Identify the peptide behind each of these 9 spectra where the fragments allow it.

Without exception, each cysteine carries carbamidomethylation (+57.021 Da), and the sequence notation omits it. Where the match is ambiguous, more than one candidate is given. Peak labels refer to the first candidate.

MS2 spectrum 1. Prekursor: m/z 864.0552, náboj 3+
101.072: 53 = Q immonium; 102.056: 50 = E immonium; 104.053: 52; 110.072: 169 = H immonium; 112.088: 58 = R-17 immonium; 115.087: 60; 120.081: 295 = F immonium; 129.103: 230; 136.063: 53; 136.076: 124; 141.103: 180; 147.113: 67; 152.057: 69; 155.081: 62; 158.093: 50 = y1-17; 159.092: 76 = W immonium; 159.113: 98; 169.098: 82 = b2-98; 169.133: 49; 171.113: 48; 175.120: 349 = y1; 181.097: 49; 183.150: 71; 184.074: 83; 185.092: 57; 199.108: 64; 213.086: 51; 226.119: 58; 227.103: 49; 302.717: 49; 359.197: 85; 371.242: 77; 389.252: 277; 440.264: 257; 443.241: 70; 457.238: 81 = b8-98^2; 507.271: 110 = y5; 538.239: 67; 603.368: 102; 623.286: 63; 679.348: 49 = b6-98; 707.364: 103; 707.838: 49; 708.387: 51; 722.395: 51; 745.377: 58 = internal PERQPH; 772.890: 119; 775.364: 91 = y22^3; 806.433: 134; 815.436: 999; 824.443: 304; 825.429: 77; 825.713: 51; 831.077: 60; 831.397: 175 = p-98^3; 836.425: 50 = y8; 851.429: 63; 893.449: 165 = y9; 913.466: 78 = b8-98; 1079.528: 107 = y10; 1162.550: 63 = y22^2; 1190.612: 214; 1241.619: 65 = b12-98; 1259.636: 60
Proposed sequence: S(ph)VPERQPHGPSSGDWGESIGFAGR
Confidence: 0.90
Alternative assignments: n/a

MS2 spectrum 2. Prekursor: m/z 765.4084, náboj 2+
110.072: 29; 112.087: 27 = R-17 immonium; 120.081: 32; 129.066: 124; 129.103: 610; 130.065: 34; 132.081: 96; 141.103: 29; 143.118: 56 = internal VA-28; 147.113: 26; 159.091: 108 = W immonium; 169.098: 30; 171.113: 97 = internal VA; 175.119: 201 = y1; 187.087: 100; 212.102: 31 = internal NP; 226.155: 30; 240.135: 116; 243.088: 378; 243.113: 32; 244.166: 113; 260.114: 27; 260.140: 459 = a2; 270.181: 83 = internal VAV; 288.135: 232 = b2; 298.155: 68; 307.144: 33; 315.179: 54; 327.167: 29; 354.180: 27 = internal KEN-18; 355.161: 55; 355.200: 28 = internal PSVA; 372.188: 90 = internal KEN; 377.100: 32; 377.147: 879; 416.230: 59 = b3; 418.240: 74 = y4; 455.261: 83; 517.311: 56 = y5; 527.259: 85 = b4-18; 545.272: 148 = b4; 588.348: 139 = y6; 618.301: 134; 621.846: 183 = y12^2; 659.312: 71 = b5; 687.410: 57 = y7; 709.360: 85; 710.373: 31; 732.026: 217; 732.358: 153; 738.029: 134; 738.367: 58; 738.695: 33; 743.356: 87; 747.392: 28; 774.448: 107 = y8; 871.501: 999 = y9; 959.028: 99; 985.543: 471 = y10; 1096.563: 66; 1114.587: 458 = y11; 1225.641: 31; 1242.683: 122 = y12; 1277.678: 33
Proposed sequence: TWKENPSVAVATAR
Confidence: 0.99
Alternative assignments: n/a

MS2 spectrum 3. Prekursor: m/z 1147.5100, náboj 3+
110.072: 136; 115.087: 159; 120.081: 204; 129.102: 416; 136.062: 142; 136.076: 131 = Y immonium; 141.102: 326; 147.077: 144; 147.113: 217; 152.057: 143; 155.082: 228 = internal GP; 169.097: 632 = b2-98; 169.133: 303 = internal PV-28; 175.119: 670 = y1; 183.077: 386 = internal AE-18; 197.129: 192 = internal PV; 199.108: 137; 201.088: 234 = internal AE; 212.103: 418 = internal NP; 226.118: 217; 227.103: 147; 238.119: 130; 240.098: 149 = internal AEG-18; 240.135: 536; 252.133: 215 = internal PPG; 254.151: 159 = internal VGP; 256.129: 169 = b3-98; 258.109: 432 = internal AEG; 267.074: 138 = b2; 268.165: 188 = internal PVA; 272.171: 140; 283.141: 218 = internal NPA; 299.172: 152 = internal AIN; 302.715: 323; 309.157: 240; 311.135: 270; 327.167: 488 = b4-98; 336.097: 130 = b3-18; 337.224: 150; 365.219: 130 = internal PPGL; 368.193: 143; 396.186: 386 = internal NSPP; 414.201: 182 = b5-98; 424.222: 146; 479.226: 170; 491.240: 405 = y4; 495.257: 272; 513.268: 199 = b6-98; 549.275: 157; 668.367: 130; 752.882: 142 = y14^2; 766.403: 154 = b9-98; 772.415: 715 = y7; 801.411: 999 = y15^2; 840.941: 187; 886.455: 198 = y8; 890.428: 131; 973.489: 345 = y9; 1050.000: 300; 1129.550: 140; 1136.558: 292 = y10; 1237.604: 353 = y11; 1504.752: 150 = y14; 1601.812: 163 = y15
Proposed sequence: S(ph)VSASVGPVAEGDESADNSPPGLTYSNPAINMAR
Confidence: 0.75
Alternative assignments: SVS(ph)ASVGPVAEGDESADNSPPGLTYSNPAINMAR (0.05)

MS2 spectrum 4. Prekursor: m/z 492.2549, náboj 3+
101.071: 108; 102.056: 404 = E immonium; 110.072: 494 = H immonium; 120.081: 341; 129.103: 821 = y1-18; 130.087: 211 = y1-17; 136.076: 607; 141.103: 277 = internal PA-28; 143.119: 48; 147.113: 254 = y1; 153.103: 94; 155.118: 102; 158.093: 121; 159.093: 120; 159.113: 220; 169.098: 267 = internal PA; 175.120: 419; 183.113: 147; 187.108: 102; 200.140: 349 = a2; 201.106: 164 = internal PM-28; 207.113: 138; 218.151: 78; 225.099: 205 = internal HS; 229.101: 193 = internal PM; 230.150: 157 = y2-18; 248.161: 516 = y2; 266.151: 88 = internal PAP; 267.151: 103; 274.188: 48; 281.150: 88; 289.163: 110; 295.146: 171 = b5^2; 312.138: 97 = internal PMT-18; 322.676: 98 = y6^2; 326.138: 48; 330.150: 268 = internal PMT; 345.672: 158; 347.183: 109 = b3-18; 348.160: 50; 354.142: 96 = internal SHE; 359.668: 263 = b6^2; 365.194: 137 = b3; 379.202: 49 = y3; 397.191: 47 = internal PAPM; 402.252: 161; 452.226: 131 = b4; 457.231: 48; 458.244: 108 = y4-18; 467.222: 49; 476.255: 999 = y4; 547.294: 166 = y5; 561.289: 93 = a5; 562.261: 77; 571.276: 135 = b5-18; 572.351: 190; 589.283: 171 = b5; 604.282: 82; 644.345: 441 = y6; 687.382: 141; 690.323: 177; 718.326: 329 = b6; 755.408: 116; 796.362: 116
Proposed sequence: NLHSHEIPAPMTK
Confidence: 0.99
Alternative assignments: n/a

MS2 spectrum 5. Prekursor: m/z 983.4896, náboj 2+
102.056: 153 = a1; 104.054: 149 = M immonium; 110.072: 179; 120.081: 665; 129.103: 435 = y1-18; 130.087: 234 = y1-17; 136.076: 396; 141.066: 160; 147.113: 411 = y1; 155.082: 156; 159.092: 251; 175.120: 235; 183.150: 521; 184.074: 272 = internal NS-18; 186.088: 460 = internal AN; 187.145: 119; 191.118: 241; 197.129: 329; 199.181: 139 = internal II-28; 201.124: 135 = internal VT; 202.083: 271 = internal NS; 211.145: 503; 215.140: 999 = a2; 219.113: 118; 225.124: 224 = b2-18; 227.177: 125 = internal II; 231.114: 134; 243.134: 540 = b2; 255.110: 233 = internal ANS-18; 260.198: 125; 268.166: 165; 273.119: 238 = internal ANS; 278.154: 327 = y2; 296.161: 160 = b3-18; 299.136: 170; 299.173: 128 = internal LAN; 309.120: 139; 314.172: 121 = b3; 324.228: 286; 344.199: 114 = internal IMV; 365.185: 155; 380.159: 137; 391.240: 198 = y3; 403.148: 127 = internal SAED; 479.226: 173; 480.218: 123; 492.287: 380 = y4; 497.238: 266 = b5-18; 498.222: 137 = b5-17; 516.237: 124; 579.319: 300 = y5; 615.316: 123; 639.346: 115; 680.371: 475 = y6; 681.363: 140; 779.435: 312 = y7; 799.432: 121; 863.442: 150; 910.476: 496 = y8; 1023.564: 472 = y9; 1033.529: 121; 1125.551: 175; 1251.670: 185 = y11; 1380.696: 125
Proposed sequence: ELANSAEDIIMVTSTIMK
Confidence: 0.90
Alternative assignments: n/a

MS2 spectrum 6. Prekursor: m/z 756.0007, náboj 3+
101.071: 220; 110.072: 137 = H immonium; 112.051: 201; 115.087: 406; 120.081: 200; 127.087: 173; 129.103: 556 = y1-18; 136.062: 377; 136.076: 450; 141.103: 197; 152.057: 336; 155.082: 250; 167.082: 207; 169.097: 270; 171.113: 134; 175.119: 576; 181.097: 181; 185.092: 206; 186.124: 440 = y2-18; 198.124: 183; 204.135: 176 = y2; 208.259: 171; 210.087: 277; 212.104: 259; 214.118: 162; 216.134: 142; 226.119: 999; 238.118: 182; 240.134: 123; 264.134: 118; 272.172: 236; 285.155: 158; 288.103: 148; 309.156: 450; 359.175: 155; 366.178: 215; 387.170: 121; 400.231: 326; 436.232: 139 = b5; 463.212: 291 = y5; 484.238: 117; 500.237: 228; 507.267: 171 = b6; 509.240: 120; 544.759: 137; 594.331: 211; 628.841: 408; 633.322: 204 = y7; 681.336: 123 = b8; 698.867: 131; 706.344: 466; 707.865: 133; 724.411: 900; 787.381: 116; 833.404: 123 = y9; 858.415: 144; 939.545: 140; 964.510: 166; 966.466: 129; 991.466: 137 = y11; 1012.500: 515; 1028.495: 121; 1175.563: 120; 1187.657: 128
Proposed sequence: HGVAAASSSS(ph)PTAASAAEAVSGDGK
Confidence: 0.60
Alternative assignments: HGVAAASSS(ph)SPTAASAAEAVSGDGK (0.15); HGVAAASSSSPT(ph)AASAAEAVSGDGK (0.05)

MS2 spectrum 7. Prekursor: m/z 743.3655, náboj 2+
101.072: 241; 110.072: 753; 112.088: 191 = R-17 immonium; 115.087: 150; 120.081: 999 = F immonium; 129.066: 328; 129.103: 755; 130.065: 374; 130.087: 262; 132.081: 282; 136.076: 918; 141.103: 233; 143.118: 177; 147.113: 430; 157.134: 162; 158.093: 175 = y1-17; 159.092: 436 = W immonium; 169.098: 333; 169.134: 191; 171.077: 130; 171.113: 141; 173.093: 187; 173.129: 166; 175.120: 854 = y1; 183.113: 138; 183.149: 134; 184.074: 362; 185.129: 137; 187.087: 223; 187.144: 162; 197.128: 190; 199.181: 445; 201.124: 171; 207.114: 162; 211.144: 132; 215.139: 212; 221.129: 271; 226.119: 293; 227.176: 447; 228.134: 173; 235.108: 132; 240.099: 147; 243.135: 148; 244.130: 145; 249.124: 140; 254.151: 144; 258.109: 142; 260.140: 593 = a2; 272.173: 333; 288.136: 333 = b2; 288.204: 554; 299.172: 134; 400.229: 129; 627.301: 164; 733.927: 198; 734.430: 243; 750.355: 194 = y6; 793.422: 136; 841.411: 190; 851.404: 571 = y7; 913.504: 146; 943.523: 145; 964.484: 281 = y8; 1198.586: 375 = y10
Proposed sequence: TWSFITTCINSR
Confidence: 0.90
Alternative assignments: n/a

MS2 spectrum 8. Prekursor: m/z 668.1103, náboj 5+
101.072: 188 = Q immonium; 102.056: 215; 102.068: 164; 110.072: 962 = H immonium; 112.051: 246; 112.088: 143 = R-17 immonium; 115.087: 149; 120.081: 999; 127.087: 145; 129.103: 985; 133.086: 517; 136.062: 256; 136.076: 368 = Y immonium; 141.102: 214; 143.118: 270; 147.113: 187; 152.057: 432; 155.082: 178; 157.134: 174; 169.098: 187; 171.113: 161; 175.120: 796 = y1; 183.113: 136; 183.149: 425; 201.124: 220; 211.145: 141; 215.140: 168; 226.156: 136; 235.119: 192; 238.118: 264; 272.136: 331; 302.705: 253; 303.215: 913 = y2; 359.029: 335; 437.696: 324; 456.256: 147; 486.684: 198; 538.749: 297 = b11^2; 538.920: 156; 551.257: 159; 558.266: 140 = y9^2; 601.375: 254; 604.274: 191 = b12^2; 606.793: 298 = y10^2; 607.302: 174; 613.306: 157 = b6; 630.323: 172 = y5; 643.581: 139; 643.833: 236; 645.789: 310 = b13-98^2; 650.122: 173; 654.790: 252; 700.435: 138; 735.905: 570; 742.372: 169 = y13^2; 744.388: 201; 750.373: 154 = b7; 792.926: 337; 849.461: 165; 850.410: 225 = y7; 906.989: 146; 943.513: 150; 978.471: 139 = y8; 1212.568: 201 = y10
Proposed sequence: RPNSTGHGPDGMT(ph)PGTPLSALPHQGYPDDKR
Confidence: 0.50
Alternative assignments: RPNSTGHGPDGMTPGT(ph)PLSALPHQGYPDDKR (0.40)

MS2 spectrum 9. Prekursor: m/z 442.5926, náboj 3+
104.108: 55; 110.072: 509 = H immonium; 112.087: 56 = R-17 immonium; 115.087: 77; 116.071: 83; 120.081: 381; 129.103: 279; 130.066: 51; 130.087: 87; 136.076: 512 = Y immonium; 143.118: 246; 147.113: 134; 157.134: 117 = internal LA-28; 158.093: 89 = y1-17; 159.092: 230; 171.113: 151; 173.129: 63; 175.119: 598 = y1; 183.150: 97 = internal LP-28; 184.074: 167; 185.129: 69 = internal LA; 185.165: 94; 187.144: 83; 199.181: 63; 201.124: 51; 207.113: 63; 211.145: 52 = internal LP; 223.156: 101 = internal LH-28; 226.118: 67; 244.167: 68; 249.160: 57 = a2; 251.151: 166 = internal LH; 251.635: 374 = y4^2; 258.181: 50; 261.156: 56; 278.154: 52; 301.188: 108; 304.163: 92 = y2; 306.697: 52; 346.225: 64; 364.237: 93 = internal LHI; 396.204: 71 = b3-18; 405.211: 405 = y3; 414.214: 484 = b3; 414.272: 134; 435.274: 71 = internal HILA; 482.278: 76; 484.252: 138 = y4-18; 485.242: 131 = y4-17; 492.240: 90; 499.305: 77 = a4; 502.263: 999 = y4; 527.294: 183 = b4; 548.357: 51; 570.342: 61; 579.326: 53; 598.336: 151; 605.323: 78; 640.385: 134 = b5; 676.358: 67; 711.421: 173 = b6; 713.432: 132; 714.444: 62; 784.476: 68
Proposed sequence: YLHILALPTER
Confidence: 0.99
Alternative assignments: n/a

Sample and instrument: Species: Neurospora crassa. Digestion: trypsin. Source instrument: Q Exactive.